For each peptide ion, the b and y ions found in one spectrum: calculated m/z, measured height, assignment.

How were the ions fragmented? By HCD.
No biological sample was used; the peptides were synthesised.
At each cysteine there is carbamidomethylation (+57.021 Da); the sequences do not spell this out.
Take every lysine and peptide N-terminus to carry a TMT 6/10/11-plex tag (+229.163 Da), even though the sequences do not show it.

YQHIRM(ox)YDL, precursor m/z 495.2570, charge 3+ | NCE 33
132.102 437 y1
247.129 187 y2
329.679 437 b3++
386.221 62 b4++
393.234 187 b1
464.272 281 b5++
482.239 31 y7++
521.292 828 b2
537.789 203 b6++
619.321 172 b7++
658.351 281 b3
676.835 999 b8++
713.329 187 y5
771.435 31 b4
826.413 125 y6

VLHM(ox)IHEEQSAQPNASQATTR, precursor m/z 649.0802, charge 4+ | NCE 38
175.119 278 y1
276.167 92 y2
290.194 111 b3++
329.239 148 b1
332.175 19 y6++
363.712 111 b4++
377.214 166 y3
412.220 74 b8+++
420.254 55 b5++
442.323 111 b2
448.251 407 y4
454.906 185 b9+++
473.241 481 y9++
483.917 92 b10+++
488.784 259 b6++
553.305 389 b7++
576.310 333 y5
579.382 148 b3
617.826 647 b8++
663.342 611 y6
681.856 555 b9++
725.372 389 b10++
734.379 481 y7
760.890 240 b11++
824.919 204 b12++
839.501 148 b5
848.422 351 y8
930.467 37 b14++
945.475 999 y9
976.560 37 b6

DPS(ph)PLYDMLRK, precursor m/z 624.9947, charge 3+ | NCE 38
323.234 20 y3++
345.197 999 b1
376.276 280 y1
388.754 719 y4++
442.250 20 b2
446.268 80 y5++
527.799 70 y6++
584.341 60 y7++
632.868 779 y8++
764.893 40 y10++
891.528 40 y5

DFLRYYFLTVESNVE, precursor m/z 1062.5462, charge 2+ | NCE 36
148.060 90 y1
247.129 190 y2
345.197 240 b1
492.266 70 b2
605.350 50 b3
617.827 230 b7++
674.369 300 b8++
724.892 849 b9++
761.451 80 b4
774.427 420 b10++
838.948 999 b11++
882.464 440 b12++
924.514 30 b5
939.485 420 b13++
989.020 50 b14++
1087.577 40 b6
1234.646 80 b7
1347.730 70 b8
1448.778 50 b9

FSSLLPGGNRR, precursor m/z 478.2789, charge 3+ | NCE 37
175.119 340 y1
251.646 20 y4++
280.157 20 y5++
328.683 789 y6++
331.220 20 y2
377.239 80 b1
385.225 70 y7++
441.767 10 y8++
464.271 120 b2
502.284 20 y4
551.303 999 b3
559.306 100 y5
629.859 40 b10++
656.359 500 y6
664.387 849 b4
769.443 30 y7
777.471 170 b5

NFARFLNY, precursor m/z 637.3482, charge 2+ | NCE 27
182.081 200 y1
296.124 360 y2
344.213 300 b1
359.714 270 b4++
433.248 120 b5++
489.790 210 b6++
491.282 230 b2
546.811 999 b7++
562.319 190 b3
718.420 100 b4
783.415 170 y6
930.483 310 y7
978.572 110 b6

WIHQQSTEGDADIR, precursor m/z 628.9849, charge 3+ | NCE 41
175.119 250 y1
288.203 999 y2
333.700 100 b3++
397.729 170 b4++
403.230 20 y3
416.250 519 b1
461.758 40 b5++
474.267 120 y4
505.274 10 b6++
529.334 579 b2
589.294 10 y5
646.315 100 y6
666.393 280 b3
706.344 10 b10++
775.358 50 y7
794.451 40 b4
876.406 50 y8
963.438 90 y9
1091.496 20 y10

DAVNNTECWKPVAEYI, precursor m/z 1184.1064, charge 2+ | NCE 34
295.165 50 y2
345.197 380 b1
416.234 270 b2
515.303 330 b3
629.346 140 b4
691.366 100 y6
743.389 150 b5
838.927 999 b10++
844.436 60 b6
887.453 100 b11++
936.988 470 b12++
972.506 230 b13++
973.479 140 b7
1037.027 410 b14++
1048.624 150 y7
1118.559 110 b15++
1133.509 130 b8
1319.589 100 b9
1394.734 50 y9
1676.847 80 b10

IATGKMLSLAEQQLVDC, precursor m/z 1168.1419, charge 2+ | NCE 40
179.048 270 y1
294.075 360 y2
343.254 500 b1
414.291 310 b2
515.339 140 b3
572.361 70 b4
630.891 959 b8++
687.433 679 b9++
722.952 809 b10++
787.473 999 b11++
851.502 809 b12++
915.532 310 b13++
929.618 230 b5
1060.659 210 b6
1173.743 130 b7
1260.775 100 b8
1373.859 70 b9
1444.896 40 b10

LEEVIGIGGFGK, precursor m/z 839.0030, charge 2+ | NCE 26
343.254 260 b1
376.276 110 y1
433.297 220 y2
472.297 280 b2
580.366 80 y3
601.339 370 b3
637.387 210 y4
694.409 939 y5
700.408 679 b4
807.493 240 y6
813.492 899 b5
864.514 999 y7
870.513 360 b6
977.598 500 y8
983.597 649 b7
1040.619 160 b8
1076.667 230 y9
1097.640 80 b9
1205.709 220 y10
1244.709 120 b10
1301.730 60 b11
1334.752 230 y11

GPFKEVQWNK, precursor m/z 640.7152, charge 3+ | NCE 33
287.192 290 b1
376.276 539 y1
444.789 200 b4++
490.319 500 y2
509.310 709 b5++
531.313 70 b3
558.845 659 b6++
622.874 999 b7++
676.398 599 y3
695.416 70 y7++
715.913 170 b8++
772.935 120 b9++
804.457 460 y4
817.477 220 y9++
903.525 140 y5
1017.613 50 b5
1032.568 70 y6

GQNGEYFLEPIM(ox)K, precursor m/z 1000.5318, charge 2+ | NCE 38
287.192 266 b1
376.276 999 y1
415.250 383 b2
523.311 150 y2
529.293 333 b3
586.315 233 b4
715.357 916 b5
733.448 366 y4
862.491 67 y5
878.421 733 b6
975.575 17 y6
1025.489 782 b7
1122.643 33 y7
1138.573 466 b8
1267.616 749 b9
1364.668 67 b10
1477.752 83 b11

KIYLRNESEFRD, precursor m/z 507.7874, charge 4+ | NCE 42
134.045 110 y1
290.146 130 y2
294.218 390 b1++
350.760 719 b2++
378.258 120 b5+++
416.273 60 b6+++
432.291 999 b3++
437.214 749 y3
459.287 130 b7+++
488.298 80 b8+++
488.833 340 b4++
531.312 300 b9+++
566.257 160 y4
566.884 50 b5++
580.335 90 b10+++
583.283 40 y9++
587.428 50 b1
623.905 20 b6++
653.289 300 y5
664.815 60 y10++
688.427 20 b7++
721.357 40 y11++
782.332 100 y6
796.464 30 b9++
896.374 120 y7

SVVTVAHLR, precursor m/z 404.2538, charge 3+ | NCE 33
175.119 250 y1
213.135 290 y3++
248.653 190 y4++
288.203 210 y2
298.187 70 y5++
317.202 220 b1
348.711 30 y6++
416.271 999 b2
425.262 440 y3
496.299 889 y4
515.339 629 b3
595.367 290 y5
616.387 450 b4
696.415 210 y6
715.455 60 b5
786.492 30 b6
795.484 10 y7